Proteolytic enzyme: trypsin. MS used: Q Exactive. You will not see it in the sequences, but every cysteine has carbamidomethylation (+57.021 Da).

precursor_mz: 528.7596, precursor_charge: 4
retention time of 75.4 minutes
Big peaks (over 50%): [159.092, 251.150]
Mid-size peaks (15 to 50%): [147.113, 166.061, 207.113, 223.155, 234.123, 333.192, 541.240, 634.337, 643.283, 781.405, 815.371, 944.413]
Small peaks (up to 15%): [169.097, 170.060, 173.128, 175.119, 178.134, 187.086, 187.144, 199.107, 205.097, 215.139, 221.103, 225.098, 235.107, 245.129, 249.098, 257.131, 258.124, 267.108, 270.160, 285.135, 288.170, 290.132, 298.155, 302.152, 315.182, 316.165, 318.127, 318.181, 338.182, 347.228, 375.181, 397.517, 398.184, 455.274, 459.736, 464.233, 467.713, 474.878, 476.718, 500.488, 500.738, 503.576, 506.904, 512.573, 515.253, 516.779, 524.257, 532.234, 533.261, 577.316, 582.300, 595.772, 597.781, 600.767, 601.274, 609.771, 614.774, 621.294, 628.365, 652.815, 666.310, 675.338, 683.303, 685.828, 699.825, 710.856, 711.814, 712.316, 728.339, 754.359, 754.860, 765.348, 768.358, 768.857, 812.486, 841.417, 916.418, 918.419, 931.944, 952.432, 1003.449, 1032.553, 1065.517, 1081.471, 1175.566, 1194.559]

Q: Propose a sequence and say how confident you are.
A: IHSMRPEVDEHFGLMWK (firm)

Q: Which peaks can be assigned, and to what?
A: y1+ at 147.113, y2+ at 333.192, y3+ at 464.233, y4+ at 577.316, y5+ at 634.337, y6+ at 781.405, y7++ at 459.736, y8++ at 524.257, y15+++ at 621.294, y16++++ at 500.488, b2+ at 251.150, b3+ at 338.182, b9+ at 1065.517, b9++ at 533.261, b10+ at 1194.559, b10++ at 597.781, b11++ at 666.310, b13++ at 768.358, b13+++ at 512.573, y2-H2O+ at 315.182, y2-NH3+ at 316.165, y8-H2O++ at 515.253, a2+ at 223.155, int. GLM at 302.152, int. FGL at 318.181, int. SMR at 375.181, Imm-W at 159.092, y16++++ M+1 at 500.738, b13++ M+1 at 768.857